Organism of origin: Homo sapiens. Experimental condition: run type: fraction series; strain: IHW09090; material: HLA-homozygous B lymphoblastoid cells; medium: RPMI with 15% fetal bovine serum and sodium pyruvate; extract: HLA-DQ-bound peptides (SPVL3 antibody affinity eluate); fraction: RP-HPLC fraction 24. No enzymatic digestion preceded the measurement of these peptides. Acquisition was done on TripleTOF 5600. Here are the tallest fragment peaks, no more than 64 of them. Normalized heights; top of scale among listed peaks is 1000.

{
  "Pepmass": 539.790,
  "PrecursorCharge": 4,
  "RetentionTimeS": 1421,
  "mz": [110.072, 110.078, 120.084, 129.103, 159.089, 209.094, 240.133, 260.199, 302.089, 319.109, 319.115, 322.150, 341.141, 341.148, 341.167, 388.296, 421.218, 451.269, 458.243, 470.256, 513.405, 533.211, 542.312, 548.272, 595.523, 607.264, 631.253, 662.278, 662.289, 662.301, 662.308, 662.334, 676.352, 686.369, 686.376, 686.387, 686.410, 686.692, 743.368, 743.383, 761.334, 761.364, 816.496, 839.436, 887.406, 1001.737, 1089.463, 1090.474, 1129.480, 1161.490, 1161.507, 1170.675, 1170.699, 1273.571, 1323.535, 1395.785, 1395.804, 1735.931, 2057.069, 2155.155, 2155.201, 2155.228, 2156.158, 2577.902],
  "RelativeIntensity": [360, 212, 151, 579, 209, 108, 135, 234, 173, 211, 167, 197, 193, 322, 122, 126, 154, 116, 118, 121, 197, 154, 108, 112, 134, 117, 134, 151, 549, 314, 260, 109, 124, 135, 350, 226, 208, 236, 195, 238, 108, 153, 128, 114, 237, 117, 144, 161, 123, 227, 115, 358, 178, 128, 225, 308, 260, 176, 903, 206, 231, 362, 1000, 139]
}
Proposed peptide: VPSHPQDPQGPSLEWLKKL
Assignment confidence: 0.90
Not ruled out: none in contention
Modified residues: none; Formula: C99H154N26O28; Monoisotopic mass: 2155.1426 Da; Cleavages seen: 7 of 18; From protein: NADH dehydrogenase [ubiquinone] 1 alpha subcomplex subunit 3 (NDUFA3, O95167); Residues: 66-84; Protein's organism: Homo sapiens; Observed mass: 2155.131 Da
Fragment annotation: 260.199: y2; 388.296: y3; 816.496: y6; 1170.699: y10; 1395.804: y12; 1735.931: y15; 2057.069: y18; 686.369: y18+++; 421.218: b4; 761.364: b7; 662.308: b13-NH3++; 2156.158: prec; 322.150: internal PSH; 341.148: internal PQD; 662.289: internal PSHPQD; 110.072: imm(H); 159.089: imm(W)